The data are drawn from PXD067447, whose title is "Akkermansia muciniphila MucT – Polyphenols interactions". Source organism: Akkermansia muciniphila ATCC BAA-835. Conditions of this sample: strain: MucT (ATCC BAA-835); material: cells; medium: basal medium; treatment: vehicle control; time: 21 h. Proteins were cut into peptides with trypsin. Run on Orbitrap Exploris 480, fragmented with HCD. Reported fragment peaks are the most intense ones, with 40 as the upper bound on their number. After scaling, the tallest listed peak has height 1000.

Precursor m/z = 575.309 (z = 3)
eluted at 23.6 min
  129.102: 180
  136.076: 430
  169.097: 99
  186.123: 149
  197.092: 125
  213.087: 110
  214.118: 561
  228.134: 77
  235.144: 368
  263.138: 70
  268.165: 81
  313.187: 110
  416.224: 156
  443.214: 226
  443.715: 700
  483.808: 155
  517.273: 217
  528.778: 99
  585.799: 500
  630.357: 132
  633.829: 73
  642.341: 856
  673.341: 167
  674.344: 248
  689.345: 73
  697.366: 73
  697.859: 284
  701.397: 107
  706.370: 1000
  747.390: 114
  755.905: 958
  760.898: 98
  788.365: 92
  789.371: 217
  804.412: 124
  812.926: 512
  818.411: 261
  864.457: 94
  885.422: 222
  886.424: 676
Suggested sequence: VNVQINGTWHRFPR
Confidence: 90%
Mods: none
Theoretical neutral mass: 1722.9067 Da
Backbone bonds with an ion: 6 of 13
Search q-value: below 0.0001
Measured neutral mass: 1722.905 Da
Order not shown by the fragments: G7-R14
Matched peaks:
| m/z | ion |
|---|---|
| 186.123 | a2 |
| 197.092 | b2-17 |
| 214.118 | b2 |
| 228.134 | VQ internal |
| 313.187 | b3 |
| 528.778 | y8^2+ |
| 585.799 | y9^2+ |
| 633.829 | y10-17^2+ |
| 642.341 | y10^2+ |
| 697.366 | y11-18^2+ |
| 697.859 | y11-17^2+ |
| 706.370 | y11^2+ |
| 747.390 | y12-17^2+ |
| 755.905 | y12^2+ |
| 804.412 | y13-17^2+ |
| 812.926 | y13^2+ |
Probable co-eluting peptide: MKEGQTAIYALTGPSR (3+, m/z 574.97): y4 416.224, y5 517.273, y6 630.357, y7 701.397, y8 864.457